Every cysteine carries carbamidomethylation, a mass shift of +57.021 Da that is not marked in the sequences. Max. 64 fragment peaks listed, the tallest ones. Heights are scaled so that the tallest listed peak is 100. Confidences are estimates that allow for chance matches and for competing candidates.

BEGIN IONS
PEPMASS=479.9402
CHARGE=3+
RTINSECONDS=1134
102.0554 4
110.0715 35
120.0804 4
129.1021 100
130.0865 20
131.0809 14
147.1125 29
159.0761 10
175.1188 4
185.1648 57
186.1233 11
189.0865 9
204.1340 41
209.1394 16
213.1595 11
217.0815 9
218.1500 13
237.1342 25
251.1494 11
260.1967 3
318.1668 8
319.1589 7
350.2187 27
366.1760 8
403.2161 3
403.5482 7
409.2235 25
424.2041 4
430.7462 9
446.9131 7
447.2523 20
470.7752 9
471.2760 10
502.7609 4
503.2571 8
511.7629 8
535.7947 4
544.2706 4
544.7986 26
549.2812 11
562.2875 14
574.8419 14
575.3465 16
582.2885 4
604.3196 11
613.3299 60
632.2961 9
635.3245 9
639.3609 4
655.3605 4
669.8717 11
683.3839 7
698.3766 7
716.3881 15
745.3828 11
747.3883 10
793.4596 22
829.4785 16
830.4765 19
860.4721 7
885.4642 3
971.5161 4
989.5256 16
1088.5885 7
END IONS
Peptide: VLHVELGKDKDGK (confidence 0.99)
Modified residues: none; Chemical formula: C63H108N18O20; Monoisotopic mass: 1436.7987 Da; Explained intensity: 67%; Cleavages seen: 11 of 12; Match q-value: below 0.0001
Annotation:
ion	m/z
immonium E	102.0554
immonium H	110.0715
y_1-H2O	129.1021
y_1-NH3	130.0865
y_1	147.1125
a_2	185.1648
y_2-H2O	186.1233
y_2	204.1340
internal HV-CO	209.1394
b_2	213.1595
internal HV	237.1342
internal LH	251.1494
y_3	319.1589
b_3	350.2187
internal HVE	366.1760
y_11^3+	409.2235
y_8^2+	430.7462
y_4	447.2523
y_10-H2O^2+	535.7947
y_5-H2O	544.2706
y_10^2+	544.7986
y_5	562.2875
y_11-H2O^2+	604.3196
y_11^2+	613.3299
y_12^2+	669.8717
y_7	747.3883
y_8	860.4721
y_9-H2O	971.5161
y_9	989.5256
y_10	1088.5885

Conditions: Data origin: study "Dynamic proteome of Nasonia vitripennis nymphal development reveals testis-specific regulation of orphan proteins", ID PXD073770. This one is from Nasonia vitripennis. The proteins underwent trypsin digestion. Instrument of acquisition: Q Exactive HF.